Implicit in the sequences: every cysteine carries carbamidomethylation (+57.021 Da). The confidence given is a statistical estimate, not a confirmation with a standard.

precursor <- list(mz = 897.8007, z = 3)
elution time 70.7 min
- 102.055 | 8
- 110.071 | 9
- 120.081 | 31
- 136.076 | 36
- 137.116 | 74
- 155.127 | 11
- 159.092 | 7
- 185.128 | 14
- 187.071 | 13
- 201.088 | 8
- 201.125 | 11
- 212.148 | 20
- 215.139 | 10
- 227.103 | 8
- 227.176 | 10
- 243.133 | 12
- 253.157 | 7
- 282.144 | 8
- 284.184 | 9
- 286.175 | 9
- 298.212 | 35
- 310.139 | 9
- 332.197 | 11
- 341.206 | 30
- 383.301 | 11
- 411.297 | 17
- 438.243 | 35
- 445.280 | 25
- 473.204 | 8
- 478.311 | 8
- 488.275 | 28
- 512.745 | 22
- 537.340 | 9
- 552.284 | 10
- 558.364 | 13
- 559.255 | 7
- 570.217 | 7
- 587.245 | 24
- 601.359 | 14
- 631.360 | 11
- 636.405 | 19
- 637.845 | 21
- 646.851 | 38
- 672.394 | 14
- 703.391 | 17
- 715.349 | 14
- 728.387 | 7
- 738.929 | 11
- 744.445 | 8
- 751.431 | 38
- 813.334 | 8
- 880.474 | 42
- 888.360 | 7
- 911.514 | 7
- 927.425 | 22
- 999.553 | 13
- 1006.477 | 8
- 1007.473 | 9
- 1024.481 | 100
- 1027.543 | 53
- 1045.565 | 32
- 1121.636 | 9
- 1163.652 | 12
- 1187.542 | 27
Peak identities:
| m/z | ion |
|---|---|
| 155.13 | y1 |
| 212.15 | y2 |
| 438.24 | y4 |
| 552.28 | y5 |
| 715.35 | y6 |
| 927.43 | y8 |
| 1024.48 | y9 |
| 512.75 | y9^2 |
| 1187.54 | y10 |
| 537.34 | b5 |
| 636.41 | b6 |
| 751.43 | b7 |
| 880.47 | b8 |
| 1027.54 | b9 |
| 1163.65 | b10 |
| 646.85 | b11^2 |
| 703.39 | b12^2 |
| 137.12 | y1-18 |
| 1006.48 | y9-18 |
| 637.85 | b11-18^2 |
| 999.55 | a9 |
| 187.07 | internal-EG |
| 201.13 | internal-SL |
| 215.14 | internal-EL-28 |
| 227.10 | internal-PE |
| 243.13 | internal-EL |
| 284.18 | internal-FK(+8) |
| 310.14 | internal-PPD |
| 473.20 | internal-YPPD |
| 478.31 | internal-K(+8)ELV |
| 587.25 | internal-PPDYN |
| 102.06 | imm. E |
| 120.08 | imm. F |
| 136.08 | imm. Y |
| 1007.47 | y9-18 M+1 |
Match: R(+10)LGSLVDEFK(+8)ELVYPPDYNPEGK(+8) - 0.99
Modified residues: a heavy SILAC label on R1, a heavy SILAC label on K10 and a heavy SILAC label on K23
Molecular formula: C104[13C]18H185N21[15N]8O38
Calculated monoisotopic mass: 2690.3802 Da
Precursor mass error: +0.0 ppm
Matched intensity: 68%
Backbone bonds with an ion: 16 of 22
Species: Homo sapiens
Neutral mass: 2690.380 Da
Order not shown by the fragments: R1-L5, P16-D17, P20-E21

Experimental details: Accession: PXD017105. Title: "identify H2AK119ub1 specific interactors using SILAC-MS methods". The sample comes from Homo sapiens. Conditions of this sample: strain: HEK293T; material: nuclear extract pull-down; extract: mononucleosome pull-down, in-gel digest; bait: H2AK119ub1 mononucleosome and unmodified H2A mononucleosome mixed. The proteins had been digested by trypsin. The measurements used Q Exactive as the mass spectrometer and HCD for fragmentation.